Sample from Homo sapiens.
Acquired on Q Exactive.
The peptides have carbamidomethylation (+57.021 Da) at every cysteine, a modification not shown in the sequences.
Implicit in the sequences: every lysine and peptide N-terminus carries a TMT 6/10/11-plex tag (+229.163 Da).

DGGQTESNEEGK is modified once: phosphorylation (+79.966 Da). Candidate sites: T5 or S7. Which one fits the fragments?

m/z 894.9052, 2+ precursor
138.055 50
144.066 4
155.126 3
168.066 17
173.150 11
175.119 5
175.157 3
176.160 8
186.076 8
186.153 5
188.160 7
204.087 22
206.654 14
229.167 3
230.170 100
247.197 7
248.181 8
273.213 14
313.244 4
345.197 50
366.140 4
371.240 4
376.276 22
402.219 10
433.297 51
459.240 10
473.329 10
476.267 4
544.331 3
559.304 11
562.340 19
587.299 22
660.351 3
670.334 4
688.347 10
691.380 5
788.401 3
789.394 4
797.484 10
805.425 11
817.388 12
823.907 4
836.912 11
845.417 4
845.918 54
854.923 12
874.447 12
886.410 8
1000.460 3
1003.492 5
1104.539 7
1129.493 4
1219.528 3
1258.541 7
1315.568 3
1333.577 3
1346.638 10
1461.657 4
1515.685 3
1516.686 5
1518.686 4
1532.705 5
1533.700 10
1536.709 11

ion(s): b5 at 688.347 and b6 at 817.388 | fits: S7 | does not fit: T5. S7 carries the modification: DGGQTES(+79.97)NEEGK.

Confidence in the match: 0.99
Annotated peaks: cleaved tag = 230.17, b1 = 345.20, y1 = 376.28, b2 = 402.22, y2 = 433.30, b3 = 459.24, y3-H2O = 544.33, a4 = 559.30, y3 = 562.34, b4 = 587.30, a5 = 660.35, b5-H2O = 670.33, b5 = 688.35, y4 = 691.38, y5-NH3 = 788.40, a6 = 789.39, y5 = 805.43, b6 = 817.39, prec-H3PO4^2 = 845.92, y6-H3PO4 = 874.45, b8-H3PO4 = 1000.46, y7-H3PO4 = 1003.49, y8-H3PO4 = 1104.54, b9-H3PO4 = 1129.49, b10-H3PO4 = 1258.54, b11-H3PO4 = 1315.57, y11-H3PO4 = 1346.64